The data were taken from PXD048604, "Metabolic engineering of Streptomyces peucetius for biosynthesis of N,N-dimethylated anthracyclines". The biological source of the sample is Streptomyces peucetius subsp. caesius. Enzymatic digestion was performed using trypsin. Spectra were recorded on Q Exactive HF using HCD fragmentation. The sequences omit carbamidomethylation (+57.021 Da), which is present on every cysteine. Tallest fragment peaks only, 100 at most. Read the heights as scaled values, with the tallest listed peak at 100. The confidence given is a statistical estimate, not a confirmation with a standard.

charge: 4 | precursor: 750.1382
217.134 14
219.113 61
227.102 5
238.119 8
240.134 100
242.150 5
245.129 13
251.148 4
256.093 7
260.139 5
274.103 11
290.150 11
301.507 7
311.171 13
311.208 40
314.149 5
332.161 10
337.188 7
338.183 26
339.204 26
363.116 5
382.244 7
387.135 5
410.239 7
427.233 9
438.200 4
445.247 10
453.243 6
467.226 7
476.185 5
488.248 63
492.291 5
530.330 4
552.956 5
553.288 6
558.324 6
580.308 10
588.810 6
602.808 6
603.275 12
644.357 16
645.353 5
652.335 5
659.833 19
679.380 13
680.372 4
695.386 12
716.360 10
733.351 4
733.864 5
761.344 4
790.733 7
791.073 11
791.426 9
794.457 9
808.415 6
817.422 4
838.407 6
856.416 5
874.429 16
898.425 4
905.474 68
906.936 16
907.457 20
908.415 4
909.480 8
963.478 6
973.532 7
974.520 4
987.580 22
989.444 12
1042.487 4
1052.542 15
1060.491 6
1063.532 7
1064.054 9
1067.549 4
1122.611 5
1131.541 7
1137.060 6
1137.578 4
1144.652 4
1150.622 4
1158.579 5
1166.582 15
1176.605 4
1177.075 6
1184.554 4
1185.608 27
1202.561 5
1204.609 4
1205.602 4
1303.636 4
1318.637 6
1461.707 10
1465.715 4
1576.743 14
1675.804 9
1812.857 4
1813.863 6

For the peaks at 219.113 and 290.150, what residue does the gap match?
Gap 71.037: alanine (A), residue mass 71.037.

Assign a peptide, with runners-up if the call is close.
AFAPAAVPFSLLHVDTGHNFPEVLEYR (prob. 0.99)

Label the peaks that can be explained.
219.113 is b2; 240.134 is int APA; 242.150 is int AAV; 256.093 is int DTG-H2O; 274.103 is int DTG; 290.150 is b3; 311.171 is int APAA; 314.149 is int PFS-H2O; 332.161 is int PFS; 338.183 is y2; 339.204 is int PAAV; 445.247 is int PFSL; 453.243 is y7²⁺; 467.226 is y3; 580.308 is y4; 652.335 is y10²⁺; 679.380 is y5; 695.386 is int PFSLLH; 790.733 is y20³⁺; 791.073 is y20³⁺ isotope; 808.415 is y6; 838.407 is y14²⁺; 898.425 is y15-NH3²⁺; 905.474 is y7; 906.936 is y15²⁺; 963.478 is y16²⁺; 1052.542 is y8; 1063.532 is y18²⁺; 1137.060 is y19²⁺; 1166.582 is y9; 1176.605 is y20-H2O²⁺; 1177.075 is y20-NH3²⁺; 1185.608 is y20²⁺; 1303.636 is y10; 1461.707 is y12; 1576.743 is y13; 1675.804 is y14; 1812.857 is y15; 1813.863 is y15 isotope

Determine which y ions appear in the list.
y2, y3, y4, y5, y6, y7, y8, y9, y10, y12, y13, y14, y15, y16, y18, y19 and y20.

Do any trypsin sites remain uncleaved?
No, none.